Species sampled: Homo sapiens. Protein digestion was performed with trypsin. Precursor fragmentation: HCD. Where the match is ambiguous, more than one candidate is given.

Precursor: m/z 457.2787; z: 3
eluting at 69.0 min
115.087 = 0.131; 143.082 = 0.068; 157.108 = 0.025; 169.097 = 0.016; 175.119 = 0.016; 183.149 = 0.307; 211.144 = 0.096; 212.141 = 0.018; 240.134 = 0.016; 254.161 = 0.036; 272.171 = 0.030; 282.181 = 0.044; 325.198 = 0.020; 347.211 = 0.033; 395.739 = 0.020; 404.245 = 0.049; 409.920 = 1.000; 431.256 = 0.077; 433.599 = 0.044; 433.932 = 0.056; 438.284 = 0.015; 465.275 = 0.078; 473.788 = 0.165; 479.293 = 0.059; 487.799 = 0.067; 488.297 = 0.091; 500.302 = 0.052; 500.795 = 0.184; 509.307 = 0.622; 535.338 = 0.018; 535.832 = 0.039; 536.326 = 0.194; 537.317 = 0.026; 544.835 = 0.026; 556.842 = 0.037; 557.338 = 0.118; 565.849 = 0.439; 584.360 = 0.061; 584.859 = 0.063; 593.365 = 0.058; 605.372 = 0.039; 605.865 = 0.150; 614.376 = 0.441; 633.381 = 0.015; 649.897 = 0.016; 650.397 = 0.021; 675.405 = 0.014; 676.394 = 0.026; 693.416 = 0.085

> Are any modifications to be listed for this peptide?
No.

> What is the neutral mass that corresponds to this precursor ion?
Computed: 1368.814 Da. Method: (m/z − 1.00728) × 3.

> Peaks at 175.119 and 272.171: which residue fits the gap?
Gap 97.052: proline (P), residue mass 97.053.

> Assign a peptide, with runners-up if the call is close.
AAPIAPRPPARPR
Est. probability: 0.99
Lower-ranked matches: -

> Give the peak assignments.
y1 = 175.119 | y2 = 272.171 | y6 = 693.416 | y6^2 = 347.211 | y8^2 = 473.788 | y9^2 = 509.307 | y10^2 = 565.849 | y11^2 = 614.376 | y11^3 = 409.920 | y12^2 = 649.897 | y12^3 = 433.599 | b2 = 143.082 | b3 = 240.134 | y1-H2O = 157.108 | y2-H2O = 254.161 | y6-NH3 = 676.394 | y8-NH3^2 = 465.275 | y9-NH3^2 = 500.795 | y10-NH3^2 = 557.338 | y11-NH3^2 = 605.865 | a2 = 115.087 | a3 = 212.141 | internal-AP = 169.097 | internal-PI-CO = 183.149 | internal-PI = 211.144 | internal-API = 282.181 | internal-APR = 325.198 | internal-IAPR = 438.284 | internal-PIAPR = 535.338 | internal-PRPPAR = 675.405 | y12^3 iso1 = 433.932 | y12^2 iso1 = 650.397